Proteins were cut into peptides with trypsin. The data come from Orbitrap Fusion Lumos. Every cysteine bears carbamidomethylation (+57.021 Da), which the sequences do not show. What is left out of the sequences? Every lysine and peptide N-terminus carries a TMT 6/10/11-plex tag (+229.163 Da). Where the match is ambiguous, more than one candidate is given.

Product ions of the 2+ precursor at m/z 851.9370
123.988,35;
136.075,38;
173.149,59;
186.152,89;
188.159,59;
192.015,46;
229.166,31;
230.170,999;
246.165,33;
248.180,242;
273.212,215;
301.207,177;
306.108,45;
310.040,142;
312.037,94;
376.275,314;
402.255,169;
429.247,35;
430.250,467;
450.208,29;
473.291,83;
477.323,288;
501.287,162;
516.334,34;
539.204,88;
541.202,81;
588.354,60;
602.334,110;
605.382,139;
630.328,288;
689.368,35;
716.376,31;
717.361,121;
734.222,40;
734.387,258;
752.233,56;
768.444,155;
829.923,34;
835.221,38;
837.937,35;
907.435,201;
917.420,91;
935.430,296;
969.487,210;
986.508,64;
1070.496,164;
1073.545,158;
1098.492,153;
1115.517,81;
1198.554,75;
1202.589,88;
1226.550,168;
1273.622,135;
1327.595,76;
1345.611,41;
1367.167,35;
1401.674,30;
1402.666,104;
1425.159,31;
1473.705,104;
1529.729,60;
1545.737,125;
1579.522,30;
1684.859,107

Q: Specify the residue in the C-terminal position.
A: Lysine, K.

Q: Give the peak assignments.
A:
immonium Y 136.075
cleaved tag 230.170
a1 273.212
b1 301.207
SW(+31.99) internal 306.108
y1 376.275
a2 402.255
b2 430.250
a3 473.291
y2 477.323
b3 501.287
y3-NH3 588.354
a4 602.334
y3 605.382
b4 630.328
a5 689.368
b5 717.361
y4 768.444
a6 907.435
b6-H2O 917.420
b6 935.430
y5-NH3 969.487
y5 986.508
a7 1070.496
y6 1073.545
b7 1098.492
a8 1198.554
y7 1202.589
b8 1226.550
y8 1273.622
b9 1327.595
y9 1402.666

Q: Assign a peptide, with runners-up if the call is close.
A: AEAESW(+31.99)YQTK
How sure: 90%

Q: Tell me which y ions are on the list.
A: y1, y2, y3, y4, y5, y6, y7, y8 and y9.

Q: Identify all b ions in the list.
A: b1, b2, b3, b4, b5, b6, b7, b8 and b9.

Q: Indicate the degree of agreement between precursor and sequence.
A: Calc. m/z 851.9381, error -1.2 ppm.

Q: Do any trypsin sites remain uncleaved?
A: The peptide contains none.